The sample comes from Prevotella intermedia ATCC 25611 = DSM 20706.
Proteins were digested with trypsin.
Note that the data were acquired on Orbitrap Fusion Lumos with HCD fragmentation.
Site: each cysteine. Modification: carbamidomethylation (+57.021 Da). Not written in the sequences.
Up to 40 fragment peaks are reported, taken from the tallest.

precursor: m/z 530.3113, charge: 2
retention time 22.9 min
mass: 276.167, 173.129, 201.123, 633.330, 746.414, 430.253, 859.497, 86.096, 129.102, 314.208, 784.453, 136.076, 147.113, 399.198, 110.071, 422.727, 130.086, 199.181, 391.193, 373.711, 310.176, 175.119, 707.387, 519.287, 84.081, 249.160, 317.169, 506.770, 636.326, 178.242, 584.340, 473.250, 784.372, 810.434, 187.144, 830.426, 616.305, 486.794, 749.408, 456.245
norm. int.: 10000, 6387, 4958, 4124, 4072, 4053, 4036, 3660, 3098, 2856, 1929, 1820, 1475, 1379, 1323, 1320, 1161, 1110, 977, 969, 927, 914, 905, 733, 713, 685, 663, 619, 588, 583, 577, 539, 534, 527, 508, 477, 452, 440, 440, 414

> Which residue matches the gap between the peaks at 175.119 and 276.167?
gap=101.048; residue=threonine (T); residue mass=101.048

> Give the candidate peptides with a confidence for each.
SILINKDTR
Estimated probability: 99%
Other candidates: none close

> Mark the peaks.
175.119 is y1, 276.167 is y2, 391.193 is y3, 519.287 is y4, 633.330 is y5, 317.169 is y5++, 746.414 is y6, 373.711 is y6++, 859.497 is y7, 430.253 is y7++, 486.794 is y8++, 201.123 is b2, 314.208 is b3, 784.453 is b7, 616.305 is y5-NH3, 173.129 is a2, 84.081 is Imm-K-NH3, 86.096 is Imm-L/I

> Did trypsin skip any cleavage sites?
1, after K6.

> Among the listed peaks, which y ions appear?
y1, y2, y3, y4, y5, y6, y7 and y8.

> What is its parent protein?
Succinate--CoA ligase [ADP-forming] subunit alpha (sucD, A0A0H5B3L8), residues 2 to 10.